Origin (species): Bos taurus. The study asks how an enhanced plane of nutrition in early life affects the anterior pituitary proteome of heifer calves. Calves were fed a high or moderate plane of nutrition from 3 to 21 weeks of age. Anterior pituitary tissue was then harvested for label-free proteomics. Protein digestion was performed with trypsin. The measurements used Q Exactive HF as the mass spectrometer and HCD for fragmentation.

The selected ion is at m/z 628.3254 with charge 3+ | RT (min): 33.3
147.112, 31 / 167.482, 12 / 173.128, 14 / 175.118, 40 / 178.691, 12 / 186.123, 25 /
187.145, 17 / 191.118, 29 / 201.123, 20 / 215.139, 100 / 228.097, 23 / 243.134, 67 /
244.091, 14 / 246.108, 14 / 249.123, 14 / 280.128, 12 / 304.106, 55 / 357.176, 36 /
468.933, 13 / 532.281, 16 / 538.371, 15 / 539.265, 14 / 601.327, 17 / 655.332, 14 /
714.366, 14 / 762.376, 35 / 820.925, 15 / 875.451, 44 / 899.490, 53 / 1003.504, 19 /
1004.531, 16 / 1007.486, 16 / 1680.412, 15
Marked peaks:
m/z 215.139: a2
m/z 243.134: b2
m/z 875.451: y7
m/z 175.118: y1
m/z 357.176: b3
m/z 762.376: y6
m/z 201.123: int. SL
m/z 1003.504: y8
m/z 532.281: y4
m/z 820.925: y14++
m/z 244.091: int. EN
m/z 173.128: int. SL-CO
m/z 714.366: y12++
Leading candidate: LENVSLSHQLTETQQR (99%)
Formula: C78H131N25O29; Calculated monoisotopic mass: 1881.9545 Da; Matched intensity: 51%; Backbone bonds with an ion: 8 of 15; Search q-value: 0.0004; Taxon: Bos taurus